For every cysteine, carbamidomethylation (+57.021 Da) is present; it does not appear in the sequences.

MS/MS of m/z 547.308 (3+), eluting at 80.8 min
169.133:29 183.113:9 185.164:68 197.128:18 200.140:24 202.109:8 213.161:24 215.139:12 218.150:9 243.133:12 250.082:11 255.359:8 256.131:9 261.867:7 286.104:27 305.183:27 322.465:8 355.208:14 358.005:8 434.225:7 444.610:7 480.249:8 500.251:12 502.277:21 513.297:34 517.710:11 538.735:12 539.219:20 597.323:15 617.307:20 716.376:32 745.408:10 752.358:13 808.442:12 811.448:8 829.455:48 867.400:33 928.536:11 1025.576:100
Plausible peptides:
* VLESSVPVIVDFHAK 0.99
PTMs: none; Monoisotopic mass: 1638.8981 Da; Share of listed intensity explained: 64%; Backbone bonds with an ion: 9 of 14; Protein: Thioredoxin domain-containing protein (RvY_05921-1, A0A1D1V3A9); Protein positions: 59-73; Measured neutral mass: 1638.902 Da; Order not fixed by the main ion series: V1-L2, E3-V6, A14-K15
Ions assigned: internal VP-CO = 169.133 | a2 = 185.164 | internal VP = 197.128 | y2-H2O = 200.140 | b2 = 213.161 | y2 = 218.150 | y4-NH3++ = 243.133 | y3 = 355.208 | y4 = 502.277 | y9++ = 513.297 | b6-H2O = 597.323 | y5 = 617.307 | y6 = 716.376 | b8 = 811.448 | y7 = 829.455 | y8 = 928.536 | y9 = 1025.576

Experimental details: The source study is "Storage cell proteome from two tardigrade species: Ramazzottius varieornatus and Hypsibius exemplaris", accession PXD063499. Species in the dataset: Ramazzottius varieornatus and Hypsibius exemplaris. Proteolysis was carried out with trypsin. Instrument used: Orbitrap Exploris 480. Fragmentation used: HCD.